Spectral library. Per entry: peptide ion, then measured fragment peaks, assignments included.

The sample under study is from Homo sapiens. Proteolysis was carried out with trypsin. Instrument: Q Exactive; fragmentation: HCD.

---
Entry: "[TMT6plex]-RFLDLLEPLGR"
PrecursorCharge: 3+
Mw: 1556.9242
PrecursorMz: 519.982
peak_mz: [120.081, 158.093, 172.108, 175.119, 181.097, 183.149, 193.640, 199.181, 211.144, 215.114, 215.140, 221.642, 223.652, 230.170, 232.141, 243.134, 253.176, 266.682, 267.173, 268.165, 285.192, 299.062, 309.718, 328.198, 332.229, 344.250, 345.239, 369.245, 380.728, 381.229, 382.248, 386.271, 424.267, 425.251, 437.280, 437.771, 442.278, 480.316, 488.318, 494.314, 516.313, 544.838, 553.310, 558.835, 571.320, 604.327, 607.365, 629.397, 646.425, 674.357, 684.404, 700.911, 744.425, 761.452, 797.489, 821.426, 857.511, 874.537, 912.515, 959.537, 959.631, 987.622, 1088.659, 1116.653]
rel: [5, 9, 5, 15, 2, 12, 8, 2, 7, 6, 2, 6, 2, 4, 8, 2, 7, 3, 6, 3, 4, 2, 10, 3, 7, 4, 24, 6, 4, 100, 4, 2, 4, 11, 4, 19, 57, 7, 3, 13, 13, 7, 7, 19, 13, 2, 4, 6, 3, 8, 9, 4, 32, 19, 15, 2, 11, 9, 2, 2, 2, 3, 3, 4]
label: ["F immonium", "y_1-NH3", null, "y_1", null, "internal-PL-CO", "b_1++", null, "internal-PL", "y_2-NH3", "internal-LE-CO", "y_4++", null, "cleaved tag", "y_2", "internal-LE", null, null, "b_2++", "internal-PLG", null, null, null, "y_3-NH3", null, null, null, null, null, "b_4++", null, "b_1", "y_4-H2O", "y_4-NH3", null, "b_5++", "y_4", null, null, "b_6++", "b_2-NH3", null, "y_5-H2O", "b_7++", "y_5", null, "b_8++", "b_3-NH3", "b_3", null, "y_6", null, "b_4-NH3", "b_4", "y_7", null, "b_5-NH3", "b_5", "y_8", null, "a_6", "b_6", null, "b_7"]
Match probability: 99%

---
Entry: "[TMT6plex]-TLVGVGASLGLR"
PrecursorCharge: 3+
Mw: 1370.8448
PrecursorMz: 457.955
peak_mz: [143.118, 155.118, 156.113, 157.097, 158.092, 159.076, 171.076, 171.113, 173.128, 173.149, 175.119, 176.160, 198.087, 201.123, 214.119, 215.114, 216.098, 230.170, 254.149, 258.145, 271.176, 283.176, 287.191, 288.203, 303.223, 310.187, 311.172, 313.207, 328.198, 330.215, 331.218, 345.224, 368.193, 372.281, 386.204, 400.276, 416.307, 426.291, 441.282, 443.296, 444.302, 510.302, 515.375, 527.330, 528.312, 543.370, 545.340, 555.326, 556.403, 572.398, 582.382, 599.390, 600.392, 616.377, 655.388, 656.377, 671.465, 673.399, 699.460, 756.481, 772.468, 827.518, 829.489, 896.541]
rel: [5, 2, 2, 3, 9, 1, 2, 4, 9, 2, 20, 1, 3, 3, 2, 1, 5, 10, 1, 4, 5, 2, 5, 3, 6, 3, 2, 2, 10, 1, 31, 28, 2, 1, 2, 3, 13, 4, 4, 2, 58, 1, 6, 2, 2, 31, 32, 1, 2, 2, 1, 4, 100, 10, 5, 2, 6, 49, 8, 13, 2, 1, 5, 2]
label: ["internal-LG-CO", null, null, "internal-VG", "y_1-NH3", "internal-AS", null, "internal-LG", "internal-SL-CO", null, "y_1", null, "internal-GAS-H2O", "internal-SL", "internal-GVG", null, "internal-GAS", "cleaved tag", null, "internal-SLG", "y_2-NH3", null, null, "y_2", "a_1", null, null, null, "y_3-NH3", null, "b_1", "y_3", null, null, null, null, "a_2", "b_2-H2O", "y_4-NH3", null, "b_2", null, "a_3", "y_5-H2O", "y_5-NH3", "b_3", "y_5", null, null, "a_4", "b_4-H2O", null, "b_4", "y_6", "y_7-H2O", "y_7-NH3", "a_5", "y_7", "b_5", "b_6", "y_8", "b_7", "y_9", "b_8-H2O"]
Match probability: 99%

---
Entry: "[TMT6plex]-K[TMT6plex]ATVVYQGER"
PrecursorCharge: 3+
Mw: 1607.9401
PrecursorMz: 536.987
peak_mz: [136.076, 158.092, 173.150, 175.119, 188.160, 230.170, 247.196, 269.124, 280.220, 287.134, 292.129, 294.218, 299.061, 315.739, 326.146, 329.736, 344.156, 358.246, 361.183, 366.262, 371.254, 380.260, 415.296, 415.796, 420.787, 429.298, 429.794, 432.310, 433.309, 465.332, 472.214, 478.827, 479.328, 489.243, 522.312, 522.646, 530.983, 547.363, 560.860, 569.374, 569.876, 610.893, 618.251, 624.890, 652.305, 653.399, 675.468, 690.395, 704.403, 717.411, 717.914, 725.913, 726.415, 727.418, 751.374, 850.445, 858.579, 951.490, 957.649, 1022.526, 1292.693, 1294.696, 1298.713, 1300.711]
rel: [35, 26, 5, 85, 5, 60, 5, 5, 28, 4, 15, 18, 5, 20, 9, 16, 15, 13, 17, 33, 4, 92, 4, 66, 5, 13, 97, 5, 5, 18, 11, 4, 89, 16, 9, 10, 14, 9, 31, 5, 8, 10, 6, 13, 45, 12, 4, 15, 5, 4, 10, 47, 92, 100, 32, 21, 13, 17, 16, 42, 17, 23, 21, 21]
label: ["Y immonium", "y_1-NH3", null, "y_1", null, "cleaved tag", null, null, null, "y_2-NH3", "internal-YQ", "b_1++", null, null, null, "b_2++", "y_3-NH3", null, "y_3", null, "b_3-H2O++", "b_3++", null, null, "b_4-H2O++", null, "b_4++", null, null, null, "y_4-NH3", null, "b_5++", "y_4", null, null, "precursor-H2O+++", null, "b_6++", null, null, null, null, "b_7++", "y_5", "b_8++", null, null, null, null, "b_9++", null, null, null, "y_6", "y_7", "b_4", "y_8", "b_5", "y_9", null, null, null, null]
Match probability: 99%

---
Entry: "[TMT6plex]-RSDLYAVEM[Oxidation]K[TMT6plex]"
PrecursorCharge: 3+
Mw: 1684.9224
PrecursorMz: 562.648
peak_mz: [120.081, 136.076, 143.118, 175.119, 188.160, 195.077, 201.124, 223.158, 229.118, 230.160, 230.170, 246.160, 248.181, 258.676, 273.213, 285.676, 294.167, 294.669, 301.244, 351.211, 376.276, 418.745, 432.248, 432.742, 454.263, 459.313, 467.761, 468.261, 473.329, 487.309, 502.319, 503.798, 517.795, 523.312, 531.300, 535.311, 541.316, 553.263, 557.638, 568.318, 570.346, 571.304, 582.317, 588.360, 624.337, 652.352, 684.388, 687.424, 701.414, 732.906, 733.409, 758.462, 836.483, 847.451, 864.479, 907.519, 918.487, 935.515, 967.538, 968.526, 969.546, 1006.589, 1034.595, 1163.621]
rel: [5, 24, 5, 6, 3, 4, 4, 5, 4, 4, 41, 3, 17, 15, 5, 4, 5, 100, 4, 17, 42, 39, 4, 39, 29, 43, 3, 51, 10, 4, 3, 17, 18, 8, 8, 3, 26, 3, 3, 7, 11, 15, 14, 41, 3, 6, 17, 18, 7, 5, 7, 12, 7, 10, 12, 13, 8, 24, 3, 4, 4, 5, 8, 4]
label: [null, "Y immonium", null, null, null, null, "internal-DL-CO", null, "internal-DL", null, "cleaved tag", null, null, null, null, null, null, "b_3++", null, "b_4++", "y_1", null, null, "b_5++", null, "y_2-CH4SO", null, "b_6++", null, null, null, null, "b_7++", "y_2", null, null, "precursor-CH4SO+++", null, null, null, null, "b_3-NH3", "b_8++", null, null, "y_3", "b_4-NH3", "y_4-CH4SO", "b_4", null, "y_4-H2O", "y_5-CH4SO", "a_5", "b_5-NH3", "b_5", "a_6", "b_6-NH3", "b_6", null, null, null, null, null, "b_8"]
Match probability: 99%

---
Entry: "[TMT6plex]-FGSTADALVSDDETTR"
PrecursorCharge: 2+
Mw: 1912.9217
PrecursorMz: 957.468
peak_mz: [138.055, 158.092, 168.066, 175.119, 176.159, 186.076, 186.152, 188.160, 204.087, 230.170, 245.077, 248.180, 259.140, 276.166, 349.243, 360.187, 366.140, 376.276, 377.214, 377.238, 434.261, 440.223, 462.231, 488.247, 493.296, 506.256, 521.291, 539.339, 594.344, 604.328, 621.283, 622.339, 665.383, 693.375, 748.886, 808.403, 823.343, 879.440, 922.412, 935.454, 948.461, 948.962, 964.526, 992.525, 1035.492, 1062.509, 1088.518, 1091.594, 1106.532, 1221.552, 1222.559, 1292.595, 1293.634, 1393.645, 1408.681, 1480.669, 1481.679, 1537.690, 1684.758, 1685.756, 1713.764, 1739.773, 1756.802, 1757.803]
rel: [35, 8, 12, 30, 8, 5, 6, 10, 12, 100, 3, 16, 14, 9, 23, 8, 3, 8, 22, 26, 18, 8, 5, 9, 10, 71, 17, 8, 10, 3, 54, 14, 7, 11, 10, 74, 11, 51, 7, 6, 5, 10, 7, 39, 6, 6, 5, 13, 53, 5, 9, 6, 8, 6, 11, 5, 7, 17, 8, 11, 6, 10, 29, 37]
label: [null, "y_1-NH3", null, "y_1", null, null, null, null, null, "cleaved tag", "internal-DE", null, "y_2-NH3", "y_2", "a_1", "y_3-NH3", null, null, "y_3", "b_1", "b_2", null, null, "y_4-H2O", "a_3", "y_4", "b_3", null, "a_4", "b_4-H2O", "y_5", "b_4", "a_5", "b_5", null, "b_6", "y_7", "b_7", "y_8", null, "precursor-H2O++", "precursor-NH3++", "a_8", "b_8", "y_9", null, "y_10-H2O", "b_9", "y_10", "y_11", null, "y_12", null, "y_13", "b_12", "y_14", "y_14 isotope", "y_15", null, null, null, null, null, null]
Match probability: 99%